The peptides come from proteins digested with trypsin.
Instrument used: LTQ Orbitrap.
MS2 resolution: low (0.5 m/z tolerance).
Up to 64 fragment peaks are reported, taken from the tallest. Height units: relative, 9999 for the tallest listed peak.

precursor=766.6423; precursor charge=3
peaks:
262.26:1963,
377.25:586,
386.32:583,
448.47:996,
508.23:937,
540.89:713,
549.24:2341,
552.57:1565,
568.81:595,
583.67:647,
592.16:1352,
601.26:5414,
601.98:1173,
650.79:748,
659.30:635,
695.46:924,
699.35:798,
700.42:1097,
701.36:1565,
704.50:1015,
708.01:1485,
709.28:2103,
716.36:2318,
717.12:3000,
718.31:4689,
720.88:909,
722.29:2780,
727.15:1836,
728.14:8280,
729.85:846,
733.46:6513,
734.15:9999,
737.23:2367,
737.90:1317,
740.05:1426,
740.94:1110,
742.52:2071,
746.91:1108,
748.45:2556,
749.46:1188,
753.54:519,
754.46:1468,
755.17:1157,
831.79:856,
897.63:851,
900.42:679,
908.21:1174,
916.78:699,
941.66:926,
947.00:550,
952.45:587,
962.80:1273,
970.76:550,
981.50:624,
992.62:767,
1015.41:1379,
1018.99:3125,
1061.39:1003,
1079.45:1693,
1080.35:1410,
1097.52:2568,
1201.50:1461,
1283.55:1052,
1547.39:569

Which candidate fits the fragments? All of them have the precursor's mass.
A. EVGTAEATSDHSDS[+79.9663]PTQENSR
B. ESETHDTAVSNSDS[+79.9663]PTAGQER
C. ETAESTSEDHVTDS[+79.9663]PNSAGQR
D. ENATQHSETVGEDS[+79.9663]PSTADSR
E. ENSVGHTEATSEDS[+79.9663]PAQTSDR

D.

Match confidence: confident, 99%
Peak assignments: y2 262.26 | y3 377.25 | y7 733.46 | y8 900.42 | y9 1015.41 | y9^2 508.23 | y11 1201.50 | y11^2 601.26 | y12^2 650.79 | y13^2 701.36 | y18^2 992.62 | b10 1097.52 | b15^2 831.79 | b19^2 1018.99 | y7-17 716.36 | y11-98^2 552.57 | y12-98^2 601.98 | y14-98^2 717.12 | b9-17 981.50 | b11-18^2 568.81 | b18-18^2 952.45 | y5 or b10^2 549.24 | b12 or y12-17 1283.55 | p-98^3 734.15